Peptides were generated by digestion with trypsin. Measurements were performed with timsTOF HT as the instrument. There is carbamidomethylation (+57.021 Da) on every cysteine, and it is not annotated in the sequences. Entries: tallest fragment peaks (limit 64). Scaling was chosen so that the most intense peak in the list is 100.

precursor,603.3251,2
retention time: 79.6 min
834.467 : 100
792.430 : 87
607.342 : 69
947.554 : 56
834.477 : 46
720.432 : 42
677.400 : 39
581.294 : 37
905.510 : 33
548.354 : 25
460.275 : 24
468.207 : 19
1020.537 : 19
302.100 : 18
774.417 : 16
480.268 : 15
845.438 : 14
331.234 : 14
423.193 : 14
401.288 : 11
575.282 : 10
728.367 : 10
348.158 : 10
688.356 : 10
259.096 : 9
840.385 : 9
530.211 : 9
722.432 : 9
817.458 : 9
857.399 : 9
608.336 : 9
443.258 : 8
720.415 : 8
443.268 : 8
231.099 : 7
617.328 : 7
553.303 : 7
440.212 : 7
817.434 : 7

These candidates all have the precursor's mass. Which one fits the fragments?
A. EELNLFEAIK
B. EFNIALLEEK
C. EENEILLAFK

A
Count of matched b and y ions: 7 for A, 2 for B and 2 for C.

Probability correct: 0.99
Peak labels:
- 231.099: a_2
- 259.096: b_2
- 331.234: y_3
- 348.158: int(FEA)
- 443.258: y_4-NH3
- 460.275: y_4
- 468.207: b_4-H2O
- 581.294: b_5-H2O
- 607.342: y_5
- 720.432: y_6
- 728.367: b_6-H2O
- 817.434: y_7-NH3
- 834.477: y_7
- 857.399: b_7-H2O
- 947.554: y_8